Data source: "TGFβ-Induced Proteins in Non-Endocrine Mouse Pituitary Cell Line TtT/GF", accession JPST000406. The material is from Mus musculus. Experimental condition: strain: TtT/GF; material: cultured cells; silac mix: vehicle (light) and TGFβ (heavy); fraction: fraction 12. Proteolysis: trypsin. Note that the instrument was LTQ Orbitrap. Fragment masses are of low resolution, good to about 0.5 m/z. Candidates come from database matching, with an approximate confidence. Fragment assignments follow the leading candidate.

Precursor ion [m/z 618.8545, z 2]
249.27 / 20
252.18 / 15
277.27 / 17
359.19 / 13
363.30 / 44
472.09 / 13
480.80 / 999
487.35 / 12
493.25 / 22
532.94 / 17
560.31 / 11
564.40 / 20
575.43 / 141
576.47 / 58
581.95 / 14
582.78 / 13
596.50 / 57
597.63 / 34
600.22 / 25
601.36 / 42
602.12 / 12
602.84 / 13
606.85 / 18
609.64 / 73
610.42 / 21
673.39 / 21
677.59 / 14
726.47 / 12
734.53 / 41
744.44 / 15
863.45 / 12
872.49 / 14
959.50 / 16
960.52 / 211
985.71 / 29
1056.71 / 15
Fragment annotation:
493.25 → y4+
564.40 → y5+ +A
734.53 → y7+ +GL
960.52 → y9+ +PE
480.80 → y9++
673.39 → b6+
985.71 → b9+ +AQL
Proposed peptide: LYPEGLAQLAR[+6.0201] (0.99)
Chemical formula: C50[13C]6H91N15O16 | Calculated mass: 1235.6970 Da | Precursor error: -2.0 ppm | Matched intensity: 63% | Bonds covered: 5 of 10 | Taxon: Mus musculus | Measured neutral mass: 1235.694 Da | Order not shown by the fragments: L1-Y2, P3-E4, G5-L6, Q8-L9, A10-R11